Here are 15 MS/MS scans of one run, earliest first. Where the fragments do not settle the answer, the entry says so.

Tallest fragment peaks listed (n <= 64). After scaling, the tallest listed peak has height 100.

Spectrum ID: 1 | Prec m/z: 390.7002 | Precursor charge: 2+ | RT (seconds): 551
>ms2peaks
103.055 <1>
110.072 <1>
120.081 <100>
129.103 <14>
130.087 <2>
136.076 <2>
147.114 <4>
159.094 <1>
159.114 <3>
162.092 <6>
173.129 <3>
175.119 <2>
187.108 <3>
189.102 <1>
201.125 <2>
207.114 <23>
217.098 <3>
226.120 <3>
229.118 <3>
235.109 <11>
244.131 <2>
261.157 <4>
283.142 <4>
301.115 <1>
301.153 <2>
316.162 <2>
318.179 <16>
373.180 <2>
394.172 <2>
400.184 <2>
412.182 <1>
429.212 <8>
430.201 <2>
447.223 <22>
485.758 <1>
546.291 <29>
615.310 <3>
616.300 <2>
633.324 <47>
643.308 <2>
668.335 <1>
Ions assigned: y1 147.114, y2 261.157, y3 318.179, y4 447.223, y5 546.291, y6 633.324, b2 235.109, y1-H2O 129.103, y1-NH3 130.087, y2-NH3 244.131, y3-NH3 301.153, y4-H2O 429.212, y6-H2O 615.310, y6-NH3 616.300, b2-H2O 217.098, a2 207.114, int(SV-CO) 159.114, int(SV) 187.108, int(VE-CO) 201.125, int(VE) 229.118, int(EGN) 301.115, int(VEGN) 400.184, Imm-F 120.081
Top candidate: FSVEGNK
Match probability: 99%
PTMs: none
Matched intensity: 89%
Taxon: Acididesulfobacillus acetoxydans

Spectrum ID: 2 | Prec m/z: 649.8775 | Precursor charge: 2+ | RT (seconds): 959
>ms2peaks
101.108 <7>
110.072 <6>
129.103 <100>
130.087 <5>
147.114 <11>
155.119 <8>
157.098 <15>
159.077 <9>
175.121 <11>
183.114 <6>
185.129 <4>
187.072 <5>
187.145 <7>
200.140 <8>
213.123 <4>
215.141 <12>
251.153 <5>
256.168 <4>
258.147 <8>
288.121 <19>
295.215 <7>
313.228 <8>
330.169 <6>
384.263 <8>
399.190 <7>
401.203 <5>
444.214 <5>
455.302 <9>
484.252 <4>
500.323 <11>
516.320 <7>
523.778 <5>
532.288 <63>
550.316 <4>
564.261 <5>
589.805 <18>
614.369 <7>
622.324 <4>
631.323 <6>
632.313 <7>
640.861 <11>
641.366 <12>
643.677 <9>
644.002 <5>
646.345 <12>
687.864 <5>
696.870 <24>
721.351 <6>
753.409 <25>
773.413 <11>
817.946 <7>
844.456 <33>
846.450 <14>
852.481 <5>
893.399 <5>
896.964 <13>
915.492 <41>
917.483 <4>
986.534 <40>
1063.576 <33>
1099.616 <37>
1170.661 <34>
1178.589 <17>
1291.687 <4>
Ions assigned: y1 175.121, y4 516.320, y6 773.413, y7 844.456, y8 915.492, y9 986.534, y10 1099.616, y10 2+ 550.316, y11 1170.661, b2 200.140, b3 313.228, b4 384.263, b5 455.302, b2-NH3 183.114, b3-H2O 295.215, a1 101.108, precursor-NH3 2+ 641.366, int(ALA) 256.168
Top candidate: KALAAAQELVER
Match probability: 99%
PTMs: none
Matched intensity: 34%
Taxon: Acididesulfobacillus acetoxydans
Another precursor seems to contribute: GVTGEITIDPNTHNPQKK [z=3] - y1 147.114, b2 157.098, b3 258.147, b5 444.214, y4 500.323, y5 614.369, y7 852.481, y9 1063.576, y11 1291.687

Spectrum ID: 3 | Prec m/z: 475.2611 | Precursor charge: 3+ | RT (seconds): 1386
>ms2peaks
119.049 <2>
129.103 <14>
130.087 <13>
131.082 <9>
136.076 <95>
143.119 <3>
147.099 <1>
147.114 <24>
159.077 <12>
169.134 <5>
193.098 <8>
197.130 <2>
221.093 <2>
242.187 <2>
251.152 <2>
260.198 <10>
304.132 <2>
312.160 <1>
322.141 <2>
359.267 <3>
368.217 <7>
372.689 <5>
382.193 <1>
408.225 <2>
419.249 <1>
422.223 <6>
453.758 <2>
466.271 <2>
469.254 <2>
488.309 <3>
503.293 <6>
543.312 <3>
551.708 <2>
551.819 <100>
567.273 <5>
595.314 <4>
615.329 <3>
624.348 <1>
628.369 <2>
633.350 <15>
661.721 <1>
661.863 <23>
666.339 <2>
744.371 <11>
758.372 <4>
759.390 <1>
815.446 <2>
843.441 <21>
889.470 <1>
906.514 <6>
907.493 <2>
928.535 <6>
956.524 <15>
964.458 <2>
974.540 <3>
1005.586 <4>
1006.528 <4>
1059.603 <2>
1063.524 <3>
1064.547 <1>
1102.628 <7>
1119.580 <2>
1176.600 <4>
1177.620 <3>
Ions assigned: y1 147.114, y2 260.198, y3 359.267, y4 488.309, y7 906.514, y7 2+ 453.758, y8 1005.586, y8 2+ 503.293, y9 1102.628, y9 2+ 551.819, y9 3+ 368.217, y10 2+ 633.350, y11 2+ 661.863, b2 159.077, b3 322.141, y1-H2O 129.103, y1-NH3 130.087, y2-H2O 242.187, y9-NH3 2+ 543.312, y10-H2O 2+ 624.348, b3-H2O 304.132, a2 131.082, precursor-H2O 3+ 469.254, int(PV-CO) 169.134, int(GY-CO) 193.098, int(PV) 197.130, int(GY) 221.093, int(PVFRD) 615.329, int(PVFRDE) 744.371, Imm-Y 136.076
Top candidate: TGYPVFRDEVLK
Match probability: 99%
PTMs: none
Matched intensity: 77%
Taxon: Acididesulfobacillus acetoxydans
Another precursor seems to contribute: LHMGQVYETFAK [z=3] - b2 251.152, b3 382.193, y4 466.271, b5 567.273, y5 595.314, b6 666.339, y6 758.372

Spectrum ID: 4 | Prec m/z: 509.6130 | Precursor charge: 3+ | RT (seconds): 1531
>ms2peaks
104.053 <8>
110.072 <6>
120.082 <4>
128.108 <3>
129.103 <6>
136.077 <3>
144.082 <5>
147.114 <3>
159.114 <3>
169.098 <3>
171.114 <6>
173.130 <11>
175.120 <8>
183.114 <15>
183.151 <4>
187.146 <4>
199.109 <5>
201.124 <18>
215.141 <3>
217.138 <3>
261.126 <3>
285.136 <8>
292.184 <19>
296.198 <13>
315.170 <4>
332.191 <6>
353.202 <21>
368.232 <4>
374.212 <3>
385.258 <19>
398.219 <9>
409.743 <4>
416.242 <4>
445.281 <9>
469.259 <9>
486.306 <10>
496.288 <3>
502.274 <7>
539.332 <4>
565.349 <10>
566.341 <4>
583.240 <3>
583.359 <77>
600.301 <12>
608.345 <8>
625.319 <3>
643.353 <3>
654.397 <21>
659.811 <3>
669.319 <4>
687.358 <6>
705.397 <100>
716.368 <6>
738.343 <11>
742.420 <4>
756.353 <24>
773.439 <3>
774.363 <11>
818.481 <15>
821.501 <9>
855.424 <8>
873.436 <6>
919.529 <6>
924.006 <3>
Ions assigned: y1 175.120, y3 385.258, y4 486.306, y5 583.359, y5 2+ 292.184, y6 654.397, b2 285.136, b3 398.219, b4 469.259, b5 600.301, b7 774.363, b8 873.436, y3-NH3 368.232, y5-H2O 565.349, b6-H2O 669.319, b7-H2O 756.353, b8-H2O 855.424, int(AP) 169.098, int(VA) 171.114, int(PT) 199.109, Imm-M 104.053, Imm-H 110.072, Imm-F 120.082
Top candidate: FHLAMSSVAPTPLR
Match probability: 99%
PTMs: none
Matched intensity: 45%
Taxon: Acididesulfobacillus acetoxydans
Another precursor seems to contribute: VTIPYLQGK [z=2] - y1 147.114, b2 201.124, y4 445.281, y5 608.345, y6 705.397, y7 818.481, y8 919.529

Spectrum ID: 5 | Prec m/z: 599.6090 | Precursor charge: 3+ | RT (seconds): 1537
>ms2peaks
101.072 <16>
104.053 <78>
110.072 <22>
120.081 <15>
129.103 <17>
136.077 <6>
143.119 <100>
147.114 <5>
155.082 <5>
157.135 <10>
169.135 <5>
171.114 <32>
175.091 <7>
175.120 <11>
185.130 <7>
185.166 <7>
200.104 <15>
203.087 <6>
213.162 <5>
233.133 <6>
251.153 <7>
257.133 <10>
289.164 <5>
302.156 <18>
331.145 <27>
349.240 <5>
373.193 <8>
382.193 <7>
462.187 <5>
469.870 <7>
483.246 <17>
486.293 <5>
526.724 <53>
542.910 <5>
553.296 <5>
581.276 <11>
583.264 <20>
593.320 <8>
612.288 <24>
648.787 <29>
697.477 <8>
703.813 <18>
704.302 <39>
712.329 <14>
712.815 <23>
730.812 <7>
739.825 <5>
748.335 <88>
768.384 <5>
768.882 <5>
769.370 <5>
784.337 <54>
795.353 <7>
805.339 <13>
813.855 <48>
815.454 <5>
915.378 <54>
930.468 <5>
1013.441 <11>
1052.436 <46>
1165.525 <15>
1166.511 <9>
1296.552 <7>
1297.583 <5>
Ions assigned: y1 175.120, y2 289.164, y4 483.246, y5 612.288, y7 784.337, y8 915.378, y9 1052.436, y9 2+ 526.724, y10 1165.525, y10 2+ 583.264, y11 1296.552, y11 2+ 648.787, y12 2+ 712.815, y13 2+ 748.335, y14 2+ 813.855, y14 3+ 542.910, b2 171.114, b3 302.156, b4 373.193, y12-H2O 2+ 703.813, y12-NH3 2+ 704.302, y13-NH3 2+ 739.825, y14-NH3 2+ 805.339, a2 143.119, int(MA-CO) 175.091, int(AQ) 200.104, int(MA) 203.087, int(LH) 251.153, int(MAQ) 331.145, int(MLH) 382.193, int(MAQM) 462.187, Imm-Q 101.072, Imm-M 104.053, Imm-H 110.072
Top candidate: GLMAQMLHMGDEGHNR
Match probability: 99%
PTMs: none
Matched intensity: 80%
Taxon: Acididesulfobacillus acetoxydans

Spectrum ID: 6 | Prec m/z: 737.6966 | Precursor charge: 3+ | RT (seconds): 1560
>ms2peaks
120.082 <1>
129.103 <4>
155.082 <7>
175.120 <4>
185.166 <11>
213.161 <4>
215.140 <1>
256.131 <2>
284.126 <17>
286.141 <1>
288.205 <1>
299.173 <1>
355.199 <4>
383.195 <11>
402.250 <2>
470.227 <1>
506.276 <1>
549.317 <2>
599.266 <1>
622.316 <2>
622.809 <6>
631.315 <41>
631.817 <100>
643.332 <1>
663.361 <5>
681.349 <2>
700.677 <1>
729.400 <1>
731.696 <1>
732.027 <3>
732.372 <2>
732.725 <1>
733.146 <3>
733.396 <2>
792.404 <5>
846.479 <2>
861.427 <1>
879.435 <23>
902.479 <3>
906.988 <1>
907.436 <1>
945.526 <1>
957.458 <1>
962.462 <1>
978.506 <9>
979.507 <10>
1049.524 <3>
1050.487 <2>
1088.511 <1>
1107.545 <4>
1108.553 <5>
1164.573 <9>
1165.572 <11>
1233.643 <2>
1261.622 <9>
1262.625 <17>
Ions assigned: y1 175.120, y4 506.276, y5 643.332, y8 962.462, y15 2+ 907.436, y18 2+ 1049.524, b3 299.173, precursor-H2O 3+ 731.696, precursor-NH3 3+ 732.027, Imm-F 120.082
Top candidate: IGQVFRDQFGTGFDHTVMR
Match probability: 90%
PTMs: none
Matched intensity: 5%
Taxon: Acididesulfobacillus acetoxydans
Another precursor seems to contribute: LVPGEVSENFNIR [z=2] - b2 213.161, y2 288.205, y3 402.250, y4 549.317, y5 663.361, y6 792.404, y7 879.435, y8 978.506, y9 1107.545, y10 1164.573, y11 1261.622

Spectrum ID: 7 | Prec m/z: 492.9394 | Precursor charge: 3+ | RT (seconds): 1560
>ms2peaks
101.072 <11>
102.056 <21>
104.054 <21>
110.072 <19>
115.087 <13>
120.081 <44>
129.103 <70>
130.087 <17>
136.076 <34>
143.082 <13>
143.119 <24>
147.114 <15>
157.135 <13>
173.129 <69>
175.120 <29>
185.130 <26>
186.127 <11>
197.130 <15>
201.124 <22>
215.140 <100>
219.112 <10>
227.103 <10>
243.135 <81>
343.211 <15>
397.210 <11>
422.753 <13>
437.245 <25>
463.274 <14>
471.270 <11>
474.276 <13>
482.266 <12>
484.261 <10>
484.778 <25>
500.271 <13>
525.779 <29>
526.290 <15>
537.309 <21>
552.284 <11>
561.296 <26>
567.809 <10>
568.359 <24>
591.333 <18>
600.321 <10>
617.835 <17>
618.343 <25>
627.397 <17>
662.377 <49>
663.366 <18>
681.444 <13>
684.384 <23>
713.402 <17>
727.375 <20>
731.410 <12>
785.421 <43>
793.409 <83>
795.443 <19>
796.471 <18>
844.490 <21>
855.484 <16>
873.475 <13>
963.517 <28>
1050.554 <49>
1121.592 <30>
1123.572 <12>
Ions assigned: y1 147.114, y4 463.274, y5 591.333, y6 662.377, y7 793.409, y7 2+ 397.210, y9 963.517, y9 2+ 482.266, y10 1050.554, y10 2+ 525.779, y11 1121.592, y11 2+ 561.296, y12 2+ 617.835, b2 243.135, y1-H2O 129.103, y1-NH3 130.087, a2 215.140, int(IA-CO) 157.135, int(IA) 185.130, Imm-Q 101.072, Imm-E 102.056, Imm-M 104.054
Top candidate: IEIASGIMAQMGKK
Match probability: 99%
PTMs: none
Matched intensity: 48%
Taxon: Acididesulfobacillus acetoxydans

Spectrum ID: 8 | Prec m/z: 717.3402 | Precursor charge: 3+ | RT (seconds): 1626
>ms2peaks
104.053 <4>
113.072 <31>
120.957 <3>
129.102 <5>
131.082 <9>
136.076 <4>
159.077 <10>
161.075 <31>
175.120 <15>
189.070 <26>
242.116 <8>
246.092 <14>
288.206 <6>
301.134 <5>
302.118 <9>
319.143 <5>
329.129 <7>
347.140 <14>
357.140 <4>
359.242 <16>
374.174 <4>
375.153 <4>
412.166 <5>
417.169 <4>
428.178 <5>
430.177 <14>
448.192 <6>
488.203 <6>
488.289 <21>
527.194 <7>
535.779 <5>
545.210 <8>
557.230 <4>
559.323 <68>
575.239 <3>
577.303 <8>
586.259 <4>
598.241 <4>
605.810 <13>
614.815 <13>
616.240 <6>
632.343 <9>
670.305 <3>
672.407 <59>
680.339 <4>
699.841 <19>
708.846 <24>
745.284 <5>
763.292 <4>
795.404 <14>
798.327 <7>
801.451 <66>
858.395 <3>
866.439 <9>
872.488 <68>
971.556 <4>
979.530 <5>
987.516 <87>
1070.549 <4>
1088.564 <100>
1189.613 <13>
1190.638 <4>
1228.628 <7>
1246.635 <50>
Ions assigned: y1 175.120, y5 632.343, y6 795.404, y7 866.439, y8 979.530, b3 347.140, b7 798.327, b8 2+ 448.192, b3-H2O 329.129, a3 319.143, Imm-M 104.053, Imm-Y 136.076
Top candidate: AQM[Oxidation]HQGEPFELAYSEIQR
Match probability: 90%
PTMs: oxidation on M3
Matched intensity: 10%
Taxon: Acididesulfobacillus acetoxydans
Another precursor seems to contribute: GMGTTDAEIAEALR [z=2] - b2 189.070, b3 246.092, y2 288.206, y3 359.242, y4 488.289, y5 559.323, y6 672.407, y7 801.451, y8 872.488, y9 987.516, y10 1088.564, y11 1189.613, y12 1246.635

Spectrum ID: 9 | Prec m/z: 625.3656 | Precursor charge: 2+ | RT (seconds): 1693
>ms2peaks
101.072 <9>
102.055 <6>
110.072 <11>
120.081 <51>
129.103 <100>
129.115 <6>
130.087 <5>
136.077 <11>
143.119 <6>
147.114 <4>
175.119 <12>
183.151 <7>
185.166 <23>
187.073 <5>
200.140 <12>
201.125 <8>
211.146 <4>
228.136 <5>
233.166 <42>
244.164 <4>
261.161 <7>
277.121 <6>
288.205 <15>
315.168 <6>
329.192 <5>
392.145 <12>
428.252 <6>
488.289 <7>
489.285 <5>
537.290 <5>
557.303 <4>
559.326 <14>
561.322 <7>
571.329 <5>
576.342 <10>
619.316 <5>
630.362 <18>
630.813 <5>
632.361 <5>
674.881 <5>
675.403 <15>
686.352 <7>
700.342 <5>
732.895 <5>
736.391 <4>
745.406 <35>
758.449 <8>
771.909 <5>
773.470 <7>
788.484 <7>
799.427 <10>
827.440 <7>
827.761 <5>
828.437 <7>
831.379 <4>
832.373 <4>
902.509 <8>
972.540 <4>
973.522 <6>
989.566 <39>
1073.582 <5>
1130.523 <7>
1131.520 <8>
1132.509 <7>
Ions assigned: y1 147.114, y5 576.342, y6 675.403, y7 788.484, y9 989.566, b2 261.161, y1-H2O 129.103, y1-NH3 130.087, y9-NH3 972.540, b5-H2O 557.303, a2 233.166, int(ISN) 315.168, int(ISNL) 428.252, Imm-F 120.081
Top candidate: FISNLVNLTTK
Match probability: 99%
PTMs: none
Matched intensity: 43%
Taxon: Acididesulfobacillus acetoxydans

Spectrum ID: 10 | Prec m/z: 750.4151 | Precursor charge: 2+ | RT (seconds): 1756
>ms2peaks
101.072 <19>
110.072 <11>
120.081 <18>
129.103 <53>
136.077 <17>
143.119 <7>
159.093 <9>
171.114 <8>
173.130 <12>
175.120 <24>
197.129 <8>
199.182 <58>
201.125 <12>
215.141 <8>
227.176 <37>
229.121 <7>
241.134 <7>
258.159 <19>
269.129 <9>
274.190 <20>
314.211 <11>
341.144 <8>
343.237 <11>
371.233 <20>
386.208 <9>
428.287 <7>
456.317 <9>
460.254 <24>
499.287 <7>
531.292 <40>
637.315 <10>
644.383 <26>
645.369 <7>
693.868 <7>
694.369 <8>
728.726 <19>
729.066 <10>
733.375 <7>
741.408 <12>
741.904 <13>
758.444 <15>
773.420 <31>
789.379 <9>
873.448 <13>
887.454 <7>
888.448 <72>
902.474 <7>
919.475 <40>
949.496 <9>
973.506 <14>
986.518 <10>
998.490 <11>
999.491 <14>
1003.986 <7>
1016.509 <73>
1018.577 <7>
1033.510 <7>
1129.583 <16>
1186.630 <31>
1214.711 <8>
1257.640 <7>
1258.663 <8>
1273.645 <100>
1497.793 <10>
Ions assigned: y1 175.120, y2 274.190, y4 460.254, y5 531.292, y6 644.383, y7 773.420, y8 888.448, y9 1016.509, y10 1129.583, y12 1273.645, y13 2+ 693.868, b2 227.176, b3 314.211, b4 371.233, y3-NH3 386.208, y9-H2O 998.490, y9-NH3 999.491, a2 199.182, a4 343.237, precursor-H2O 2+ 741.408, precursor-NH3 2+ 741.904, int(GL-CO) 143.119, int(GL) 171.114, int(LS-CO) 173.130, int(LS) 201.125, int(EV) 229.121, Imm-Q 101.072, y13 2+ isotope 694.369
Top candidate: ILSGLQDEIAGEVR
Match probability: 99%
PTMs: none
Matched intensity: 61%
Taxon: Acididesulfobacillus acetoxydans

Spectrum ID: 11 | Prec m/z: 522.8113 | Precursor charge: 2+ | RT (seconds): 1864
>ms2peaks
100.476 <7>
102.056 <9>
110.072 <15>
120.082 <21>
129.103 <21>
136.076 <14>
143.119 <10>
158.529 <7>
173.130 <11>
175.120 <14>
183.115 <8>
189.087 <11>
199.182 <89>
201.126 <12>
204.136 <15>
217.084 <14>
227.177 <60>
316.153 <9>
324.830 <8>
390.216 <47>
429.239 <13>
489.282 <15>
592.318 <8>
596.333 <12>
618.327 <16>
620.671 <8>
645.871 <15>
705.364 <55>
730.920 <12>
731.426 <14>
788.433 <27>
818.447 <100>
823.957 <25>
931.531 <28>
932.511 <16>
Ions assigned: y2 204.136, y3 390.216, y4 489.282, y5 618.327, y6 705.364, y7 818.447, y8 931.531, b2 227.177, y1-H2O 129.103, a2 199.182, int(LS-CO) 173.130, int(LS-H2O) 183.115, int(SE-CO) 189.087, int(LS) 201.126, int(SE) 217.084, int(SEV) 316.153, int(LSEV) 429.239, Imm-E 102.056
Top candidate: ILLSEVWGK
Match probability: 99%
PTMs: none
Matched intensity: 70%
Taxon: Acididesulfobacillus acetoxydans

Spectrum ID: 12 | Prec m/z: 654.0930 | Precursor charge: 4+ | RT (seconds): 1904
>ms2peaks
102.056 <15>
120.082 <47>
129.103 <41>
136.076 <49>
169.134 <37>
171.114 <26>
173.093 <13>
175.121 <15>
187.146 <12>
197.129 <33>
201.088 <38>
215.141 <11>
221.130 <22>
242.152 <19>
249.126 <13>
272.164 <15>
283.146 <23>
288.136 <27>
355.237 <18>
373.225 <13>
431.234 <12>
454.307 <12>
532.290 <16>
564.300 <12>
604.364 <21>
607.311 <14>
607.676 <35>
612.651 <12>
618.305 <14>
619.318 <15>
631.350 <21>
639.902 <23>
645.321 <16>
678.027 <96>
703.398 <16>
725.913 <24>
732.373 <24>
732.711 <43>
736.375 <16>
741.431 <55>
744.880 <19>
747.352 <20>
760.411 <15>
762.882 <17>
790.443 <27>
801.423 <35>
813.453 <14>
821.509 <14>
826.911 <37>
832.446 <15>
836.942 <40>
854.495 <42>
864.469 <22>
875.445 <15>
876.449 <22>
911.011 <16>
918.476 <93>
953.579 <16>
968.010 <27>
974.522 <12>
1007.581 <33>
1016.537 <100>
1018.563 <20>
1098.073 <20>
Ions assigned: y1 175.121, y4 618.305, y5 747.352, y6 875.445, y7 974.522, y11 2+ 744.880, y12 2+ 801.423, y13 2+ 836.942, y14 2+ 918.476, y14 3+ 612.651, y15 2+ 968.010, y16 2+ 1016.537, y16 3+ 678.027, y17 2+ 1098.073, y17 3+ 732.373, b2 171.114, b3 272.164, y11-NH3 2+ 736.375, b7-H2O 760.411, int(PV-CO) 169.134, int(PV) 197.129, int(TF-CO) 221.130, int(LQ) 242.152, int(TF) 249.126, int(PVYA) 431.234, Imm-E 102.056, Imm-F 120.082, Imm-Y 136.076, y17 3+ isotope 732.711
Top candidate: LGTFYPVYALQEKEVKEWQER
Match probability: 99%
PTMs: none
Matched intensity: 54%
Taxon: Acididesulfobacillus acetoxydans

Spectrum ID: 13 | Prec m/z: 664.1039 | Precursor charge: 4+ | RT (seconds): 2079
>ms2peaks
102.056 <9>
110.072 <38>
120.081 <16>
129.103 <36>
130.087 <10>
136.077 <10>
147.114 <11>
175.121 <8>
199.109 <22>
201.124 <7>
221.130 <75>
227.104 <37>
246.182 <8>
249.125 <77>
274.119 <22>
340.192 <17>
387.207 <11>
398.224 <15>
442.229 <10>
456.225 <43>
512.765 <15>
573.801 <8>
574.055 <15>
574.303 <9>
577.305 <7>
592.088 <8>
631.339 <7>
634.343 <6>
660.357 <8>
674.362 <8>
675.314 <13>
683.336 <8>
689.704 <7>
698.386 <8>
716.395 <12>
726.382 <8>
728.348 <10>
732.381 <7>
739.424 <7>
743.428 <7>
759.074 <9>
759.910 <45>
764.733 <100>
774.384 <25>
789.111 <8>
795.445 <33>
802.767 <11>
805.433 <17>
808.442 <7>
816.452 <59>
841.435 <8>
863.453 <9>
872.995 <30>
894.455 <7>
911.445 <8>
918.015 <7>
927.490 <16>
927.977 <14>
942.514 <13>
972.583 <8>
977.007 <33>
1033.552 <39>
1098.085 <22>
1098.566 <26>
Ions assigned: y1 147.114, y6 728.348, y7 841.435, y13 2+ 805.433, y16 2+ 977.007, y17 2+ 1033.552, y18 3+ 732.381, y19 3+ 764.733, y19 4+ 573.801, b2 249.125, y1-H2O 129.103, y1-NH3 130.087, a2 221.130, Imm-E 102.056, Imm-F 120.081, Imm-Y 136.077, y19 4+ isotope 574.055, y19 4+ 2nd isotope 574.303
Top candidate: TFIPEIVEDLRQENKLSTEYTK
Match probability: 90%
PTMs: none
Matched intensity: 40%
Taxon: Acididesulfobacillus acetoxydans

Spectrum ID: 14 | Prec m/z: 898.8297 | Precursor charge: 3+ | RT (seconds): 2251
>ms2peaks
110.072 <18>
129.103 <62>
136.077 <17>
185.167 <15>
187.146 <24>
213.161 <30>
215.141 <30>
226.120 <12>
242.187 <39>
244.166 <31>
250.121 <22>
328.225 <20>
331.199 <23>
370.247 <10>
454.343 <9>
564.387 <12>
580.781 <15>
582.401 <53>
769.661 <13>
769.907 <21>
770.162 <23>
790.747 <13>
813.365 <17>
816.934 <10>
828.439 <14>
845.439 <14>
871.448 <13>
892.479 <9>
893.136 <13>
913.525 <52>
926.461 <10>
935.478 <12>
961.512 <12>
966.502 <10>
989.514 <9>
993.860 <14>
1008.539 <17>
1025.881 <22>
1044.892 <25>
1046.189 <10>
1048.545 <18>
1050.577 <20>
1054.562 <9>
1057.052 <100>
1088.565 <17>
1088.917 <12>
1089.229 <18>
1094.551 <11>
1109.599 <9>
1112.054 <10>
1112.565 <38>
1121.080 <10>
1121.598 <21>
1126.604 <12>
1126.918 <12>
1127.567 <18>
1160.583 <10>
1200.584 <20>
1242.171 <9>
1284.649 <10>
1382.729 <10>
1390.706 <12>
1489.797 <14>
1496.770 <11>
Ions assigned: y2 244.166, y3 331.199, y9 913.525, y10 1050.577, y11 1121.598, y13 1382.729, y14 1496.770, y19 2+ 1008.539, y20 2+ 1057.052, y21 2+ 1121.080, b2 213.161, b4 454.343, b5 582.401, y1-H2O 129.103, y18-NH3 2+ 926.461, y20-NH3 2+ 1048.545, y21-H2O 2+ 1112.054, y21-NH3 2+ 1112.565, b5-H2O 564.387, b18-H2O 2+ 966.502, a2 185.167, precursor-NH3 3+ 893.136, int(QP) 226.120, int(LK) 242.187, int(LKQ) 370.247, Imm-H 110.072
Top candidate: VILKQPFGAMLNNFAHPAALMVSPK
Match probability: 90%
PTMs: none
Matched intensity: 53%
Taxon: Acididesulfobacillus acetoxydans

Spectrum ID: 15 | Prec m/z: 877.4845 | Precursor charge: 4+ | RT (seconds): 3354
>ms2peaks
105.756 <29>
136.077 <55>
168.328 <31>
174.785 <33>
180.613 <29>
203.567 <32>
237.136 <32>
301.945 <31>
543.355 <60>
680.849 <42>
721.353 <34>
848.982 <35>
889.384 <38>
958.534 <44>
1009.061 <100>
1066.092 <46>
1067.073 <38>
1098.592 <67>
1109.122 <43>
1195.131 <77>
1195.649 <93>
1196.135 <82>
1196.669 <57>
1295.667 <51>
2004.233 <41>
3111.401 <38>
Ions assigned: y5 543.355, y17 2+ 958.534, y18 2+ 1009.061, y20 2+ 1109.122, y22 2+ 1195.131, b2 237.136, b13-NH3 2+ 680.849, Imm-Y 136.077
Top candidate: VHKPEEVVSLGDSITALVLRVENEEGYPVLSK
Match probability: 60%

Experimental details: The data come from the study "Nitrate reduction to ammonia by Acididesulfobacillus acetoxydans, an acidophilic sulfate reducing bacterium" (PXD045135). Sample origin: Acididesulfobacillus acetoxydans. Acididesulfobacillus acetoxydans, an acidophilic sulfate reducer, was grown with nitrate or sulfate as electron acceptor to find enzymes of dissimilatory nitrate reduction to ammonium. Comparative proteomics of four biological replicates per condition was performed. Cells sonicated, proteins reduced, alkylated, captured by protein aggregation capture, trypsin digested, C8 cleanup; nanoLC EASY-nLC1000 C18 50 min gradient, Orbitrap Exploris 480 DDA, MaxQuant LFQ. Sample details: strain: DSM 29876; material: cells; medium: anoxic basal medium with glycerol and yeast extract; time: mid-exponential phase; treatment: nitrate as electron acceptor (20 mM nitrate). The protein sample was treated with trypsin for digestion. The measurements used Orbitrap Exploris 480 as the mass spectrometer and HCD for fragmentation.